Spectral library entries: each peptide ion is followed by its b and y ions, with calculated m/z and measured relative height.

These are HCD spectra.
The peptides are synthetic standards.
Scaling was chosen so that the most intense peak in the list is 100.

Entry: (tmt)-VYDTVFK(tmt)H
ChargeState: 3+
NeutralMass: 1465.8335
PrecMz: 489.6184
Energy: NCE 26
Mass          Height [%]    label
156.077       38            y1
257.171       7             y2²⁺
329.239       4             b1
330.705       28            y3²⁺
380.239       4             y4²⁺
430.763       26            y5²⁺
513.335       26            y2
607.329       35            b3
656.389       100           b7²⁺
660.403       25            y3
708.377       31            b4
807.445       29            b5
954.513       6             b6

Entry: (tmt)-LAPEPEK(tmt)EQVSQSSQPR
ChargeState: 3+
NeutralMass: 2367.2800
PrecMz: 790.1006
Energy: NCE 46
Mass          Height [%]    label
175.119       18            y1
272.172       26            y2
343.254       100           b1
400.230       6             y3
414.291       65            b2
487.262       6             y4
511.344       3             b3
574.294       9             y5
640.387       22            b4
676.895       5             b8²⁺
702.353       5             y6
740.924       7             b9²⁺
751.910       3             y11²⁺
789.385       19            y7
864.958       9             y13²⁺
866.482       4             b6
888.453       10            y8
929.479       1             y14²⁺
941.520       2             b13²⁺
978.005       2             y15²⁺
1013.524      1             y16²⁺
1016.512      13            y9
1145.555      9             y10
1502.812      1             y11
1728.908      1             y13

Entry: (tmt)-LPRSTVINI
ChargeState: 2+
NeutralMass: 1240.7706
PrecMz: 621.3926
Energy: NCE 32
Mass          Height [%]    label
132.102       6             y1
246.145       37            y2
342.224       2             b4²⁺
343.254       48            b1
359.229       6             y3
392.748       7             b5²⁺
442.282       21            b6²⁺
498.824       46            b7²⁺
555.845       100           b8²⁺
596.408       3             b3
784.488       2             b5
883.556       11            b6
899.531       40            y8
996.640       18            b7
1110.683      4             b8